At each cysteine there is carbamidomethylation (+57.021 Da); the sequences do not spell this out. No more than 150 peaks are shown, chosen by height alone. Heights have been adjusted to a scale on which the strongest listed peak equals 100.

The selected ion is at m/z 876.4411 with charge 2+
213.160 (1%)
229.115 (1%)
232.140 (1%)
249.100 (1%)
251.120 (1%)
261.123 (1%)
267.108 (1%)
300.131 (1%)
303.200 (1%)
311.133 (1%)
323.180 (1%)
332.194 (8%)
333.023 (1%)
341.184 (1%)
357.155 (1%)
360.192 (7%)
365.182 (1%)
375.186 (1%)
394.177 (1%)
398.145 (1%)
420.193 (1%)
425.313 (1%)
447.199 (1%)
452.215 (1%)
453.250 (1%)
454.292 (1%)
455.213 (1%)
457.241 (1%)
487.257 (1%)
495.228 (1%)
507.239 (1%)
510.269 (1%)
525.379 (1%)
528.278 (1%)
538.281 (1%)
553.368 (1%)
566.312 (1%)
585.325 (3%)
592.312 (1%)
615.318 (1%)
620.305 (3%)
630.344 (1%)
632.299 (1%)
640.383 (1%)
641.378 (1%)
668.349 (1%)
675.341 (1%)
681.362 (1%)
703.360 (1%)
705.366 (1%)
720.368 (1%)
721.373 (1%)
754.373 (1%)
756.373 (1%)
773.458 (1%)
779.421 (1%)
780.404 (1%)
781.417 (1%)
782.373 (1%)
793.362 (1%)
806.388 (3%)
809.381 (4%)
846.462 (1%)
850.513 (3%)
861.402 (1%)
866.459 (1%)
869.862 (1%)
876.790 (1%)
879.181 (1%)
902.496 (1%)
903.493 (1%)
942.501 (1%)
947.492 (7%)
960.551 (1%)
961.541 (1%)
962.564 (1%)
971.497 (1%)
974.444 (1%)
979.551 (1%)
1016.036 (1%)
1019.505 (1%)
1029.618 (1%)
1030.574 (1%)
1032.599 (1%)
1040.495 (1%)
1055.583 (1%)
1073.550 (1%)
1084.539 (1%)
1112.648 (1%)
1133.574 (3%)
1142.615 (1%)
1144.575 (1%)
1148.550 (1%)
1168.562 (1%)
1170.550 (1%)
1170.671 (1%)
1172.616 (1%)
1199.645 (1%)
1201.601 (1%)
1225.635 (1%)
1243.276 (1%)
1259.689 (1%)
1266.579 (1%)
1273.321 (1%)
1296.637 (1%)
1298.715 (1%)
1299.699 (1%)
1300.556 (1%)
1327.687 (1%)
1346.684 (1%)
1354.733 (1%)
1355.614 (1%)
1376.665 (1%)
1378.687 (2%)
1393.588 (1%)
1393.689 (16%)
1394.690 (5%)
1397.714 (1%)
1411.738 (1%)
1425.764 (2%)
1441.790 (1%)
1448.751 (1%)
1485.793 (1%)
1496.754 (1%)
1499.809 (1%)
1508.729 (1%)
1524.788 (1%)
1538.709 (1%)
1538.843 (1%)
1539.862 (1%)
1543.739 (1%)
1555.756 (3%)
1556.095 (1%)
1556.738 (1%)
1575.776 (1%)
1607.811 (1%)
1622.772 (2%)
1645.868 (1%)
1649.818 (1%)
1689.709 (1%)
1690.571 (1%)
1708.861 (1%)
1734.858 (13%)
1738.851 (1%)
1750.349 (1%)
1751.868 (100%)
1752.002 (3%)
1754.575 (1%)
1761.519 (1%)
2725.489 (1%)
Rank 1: EHMGEILYKLSSMK(hib) (tentative)
Observed mass: 1750.868 Da
Peak annotations:
* 249.100 = b2-H2O
* 267.108 = b2
* 398.145 = b3
* 779.421 = y6
* 942.501 = y7
* 1055.583 = y8
* 1354.733 = y11
* 1485.793 = y12
* 1751.868 = precursor

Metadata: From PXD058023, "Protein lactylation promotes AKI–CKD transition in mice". Taxon: Mus musculus. Conditions of this sample: material: kidney. Peptides were generated by digestion with trypsin. Run on timsTOF Pro. Multiply charged fragments may be listed at their singly charged m/z, since the data were charge-deconvoluted.